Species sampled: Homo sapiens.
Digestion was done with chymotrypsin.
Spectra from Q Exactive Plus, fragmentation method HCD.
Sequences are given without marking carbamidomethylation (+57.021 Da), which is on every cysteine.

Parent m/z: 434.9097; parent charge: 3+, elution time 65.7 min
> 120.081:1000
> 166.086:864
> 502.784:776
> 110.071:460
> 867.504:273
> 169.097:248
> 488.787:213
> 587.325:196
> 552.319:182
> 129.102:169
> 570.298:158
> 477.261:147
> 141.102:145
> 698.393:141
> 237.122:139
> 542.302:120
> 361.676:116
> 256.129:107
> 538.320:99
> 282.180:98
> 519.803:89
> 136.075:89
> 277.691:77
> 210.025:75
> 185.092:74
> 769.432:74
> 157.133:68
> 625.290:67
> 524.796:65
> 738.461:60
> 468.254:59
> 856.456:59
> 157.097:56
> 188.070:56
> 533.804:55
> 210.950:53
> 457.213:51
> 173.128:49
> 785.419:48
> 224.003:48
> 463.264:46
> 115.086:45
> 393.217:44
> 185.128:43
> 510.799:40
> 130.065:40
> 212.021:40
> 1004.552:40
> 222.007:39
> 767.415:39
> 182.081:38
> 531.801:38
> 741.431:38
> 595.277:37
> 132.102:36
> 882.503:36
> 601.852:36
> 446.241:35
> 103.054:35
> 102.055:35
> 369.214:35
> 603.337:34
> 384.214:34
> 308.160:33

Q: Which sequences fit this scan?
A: RDANIKSPALAF
Confidence in the match: 99%

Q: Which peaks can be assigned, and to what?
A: y(1) at 166.086 | y(2) at 237.122 | b(4) at 457.213 | b(5) at 570.298 | b(6) at 698.393 | b(7) at 785.419 | b(7)^2 at 393.217 | b(9)^2 at 477.261 | b(10)^2 at 533.804 | b(7)-18 at 767.415 | b(7)-18^2 at 384.214 | b(9)-18^2 at 468.254 | b(10)-18^2 at 524.796 | a(5) at 542.302 | internal SPA at 256.129 | internal PAL at 282.180 | internal SPAL at 369.214 | Imm-F at 120.081

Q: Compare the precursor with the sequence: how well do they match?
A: Compared with the calculated m/z (434.9103), the error amounts to -1.5 ppm.

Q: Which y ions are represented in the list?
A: y1 and y2.